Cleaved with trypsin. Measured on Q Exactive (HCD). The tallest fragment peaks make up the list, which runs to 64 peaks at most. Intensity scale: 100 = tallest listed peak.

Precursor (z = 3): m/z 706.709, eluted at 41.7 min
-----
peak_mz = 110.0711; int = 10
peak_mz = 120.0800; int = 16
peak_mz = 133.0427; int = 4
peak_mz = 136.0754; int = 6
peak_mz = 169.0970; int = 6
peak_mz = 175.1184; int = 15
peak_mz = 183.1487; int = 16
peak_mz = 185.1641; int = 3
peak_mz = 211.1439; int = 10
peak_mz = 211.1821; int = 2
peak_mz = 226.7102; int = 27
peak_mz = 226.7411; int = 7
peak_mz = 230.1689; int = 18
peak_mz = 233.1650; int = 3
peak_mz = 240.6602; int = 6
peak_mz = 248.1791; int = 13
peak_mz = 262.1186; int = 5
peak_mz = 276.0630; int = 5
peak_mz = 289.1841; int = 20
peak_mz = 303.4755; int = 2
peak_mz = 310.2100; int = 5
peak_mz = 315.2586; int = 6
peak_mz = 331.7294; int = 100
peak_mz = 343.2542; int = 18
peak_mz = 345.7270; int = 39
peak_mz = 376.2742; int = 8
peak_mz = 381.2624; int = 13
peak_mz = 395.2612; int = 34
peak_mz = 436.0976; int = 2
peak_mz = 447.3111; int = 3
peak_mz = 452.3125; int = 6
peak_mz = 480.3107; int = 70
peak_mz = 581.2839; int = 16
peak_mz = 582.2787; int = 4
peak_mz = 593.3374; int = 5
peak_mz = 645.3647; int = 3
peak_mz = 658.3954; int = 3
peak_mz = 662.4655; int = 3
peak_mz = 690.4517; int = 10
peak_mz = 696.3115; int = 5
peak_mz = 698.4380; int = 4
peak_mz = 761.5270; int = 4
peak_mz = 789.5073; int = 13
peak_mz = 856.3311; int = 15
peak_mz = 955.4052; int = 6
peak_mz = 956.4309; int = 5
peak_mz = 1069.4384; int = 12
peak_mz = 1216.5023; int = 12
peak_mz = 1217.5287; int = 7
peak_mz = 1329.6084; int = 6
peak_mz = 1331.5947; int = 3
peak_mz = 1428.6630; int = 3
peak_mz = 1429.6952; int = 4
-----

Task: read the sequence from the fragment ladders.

Precursor: m/z 706.709; charge: 3+; neutral mass: 2117.105 Da.

The y ions, taken from the C-terminus, build up from water plus a proton (19.018):
y1 175.1184: +156.1006 = R
y ion 581.2839: +406.1655 = a gap, not read here
y ion 696.3115: +115.0276 = D
y ion 856.3311: +160.0196 = C(+57.02)
y ion 955.4052: +99.0741 = V
y ion 1069.4384: +114.0332 = N
y ion 1216.5023: +147.0639 = F
y ion 1428.6630: +212.1607 = a gap that could be L/I + V
The last y ion falls 689.45 short of MH+, which corresponds to a gap, not read here

b ions, from the N-terminus, starting at a proton (1.007):
b1 343.2542: +342.2469 = L/I with the terminal +229.16
b2 480.3107: +137.0565 = H
b4 690.4517: +210.1410 = a gap that could be L/I + P
b5 789.5073: +99.0556 = V

b 789.5073 plus y 1216.5023 differs from the neutral mass plus two protons by 113.11 = L/I

That gives (tmt)-LH[210.1410]VLFNVC(cam)D[406.1655]R; these steps do not settle the rest. Any L could be I.

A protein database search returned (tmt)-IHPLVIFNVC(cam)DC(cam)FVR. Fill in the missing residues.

- PL: calculated 210.137, observed 210.1410
- C(cam)FV: calculated 406.167, observed 406.1655
The whole peptide comes to 2117.112 Da, against 2117.105 measured.

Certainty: near certain, 99%
Interpreted peaks:
ion	m/z
y1	175.1184
y4	581.2839
y5	696.3115
y6	856.3311
y7	955.4052
y8	1069.4384
y9	1216.5023
y10	1329.6084
y11	1428.6630
b1	343.2542
b2	480.3107
b2^2	240.6602
b3^2	289.1841
b4	690.4517
b4^2	345.7270
b5	789.5073
b5^2	395.2612
a1	315.2586
a2	452.3125
a5	761.5270
int. PL-CO	183.1487
int. PL	211.1439
int. FN	262.1186
int. C(cam)D	276.0630
int. PLV	310.2100
int. C(cam)DC(cam)	436.0976
imm H	110.0711
imm F	120.0800
imm C(cam)	133.0427
intact tag	230.1689
y4 13C	582.2787